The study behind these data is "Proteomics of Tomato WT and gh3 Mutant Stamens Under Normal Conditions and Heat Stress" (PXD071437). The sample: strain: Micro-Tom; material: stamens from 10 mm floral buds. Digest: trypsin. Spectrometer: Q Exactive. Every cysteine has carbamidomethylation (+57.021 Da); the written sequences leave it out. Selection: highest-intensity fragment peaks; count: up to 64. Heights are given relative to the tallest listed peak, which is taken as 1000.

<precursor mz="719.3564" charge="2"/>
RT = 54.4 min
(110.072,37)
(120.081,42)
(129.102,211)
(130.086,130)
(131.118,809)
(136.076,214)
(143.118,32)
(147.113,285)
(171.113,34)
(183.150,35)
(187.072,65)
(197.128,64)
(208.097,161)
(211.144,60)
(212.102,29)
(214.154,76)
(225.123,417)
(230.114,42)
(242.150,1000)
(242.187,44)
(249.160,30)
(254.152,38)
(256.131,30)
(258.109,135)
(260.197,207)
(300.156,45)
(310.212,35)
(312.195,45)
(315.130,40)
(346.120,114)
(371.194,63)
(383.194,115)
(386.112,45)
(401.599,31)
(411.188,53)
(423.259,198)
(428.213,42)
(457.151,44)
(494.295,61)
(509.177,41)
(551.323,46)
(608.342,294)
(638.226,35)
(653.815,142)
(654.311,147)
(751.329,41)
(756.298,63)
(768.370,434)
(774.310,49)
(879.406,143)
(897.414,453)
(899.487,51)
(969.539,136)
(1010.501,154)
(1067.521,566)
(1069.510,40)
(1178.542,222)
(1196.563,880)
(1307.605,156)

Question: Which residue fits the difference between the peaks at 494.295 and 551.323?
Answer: They sit 57.028 apart, and that matches glycine (G) (residue mass 57.021).

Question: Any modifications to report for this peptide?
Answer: No modifications to list.

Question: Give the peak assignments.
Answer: 147.113: y1 | 260.197: y2 | 423.259: y3 | 494.295: y4 | 551.323: y5 | 608.342: y6 | 768.370: y7 | 897.414: y8 | 1010.501: y9 | 1067.521: y10 | 1196.563: y11 | 242.150: b2 | 371.194: b3 | 428.213: b4 | 129.102: y1-H2O | 130.086: y1-NH3 | 242.187: y2-H2O | 879.406: y8-H2O | 1178.542: y11-H2O | 1307.605: y12-NH3 | 653.815: y12-H2O^2 | 225.123: b2-NH3 | 411.188: b4-NH3 | 214.154: a2 | 143.118: int. GL-CO | 171.113: int. GL | 187.072: int. EG | 230.114: int. QE-CO | 258.109: int. QE | 300.156: int. EGL | 315.130: int. QEG | 346.120: int. CGGA | 136.076: Imm-Y | 654.311: y12-H2O^2 M+1

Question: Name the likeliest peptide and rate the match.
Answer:
  LQEGLECGGAYLK	99%

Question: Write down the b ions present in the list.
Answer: b2, b3 and b4.

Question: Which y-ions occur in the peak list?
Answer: y1, y2, y3, y4, y5, y6, y7, y8, y9, y10 and y11.

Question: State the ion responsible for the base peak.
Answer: Assignment for m/z 242.150: b2, i.e. the first 2 residues (LQ), charge 1+.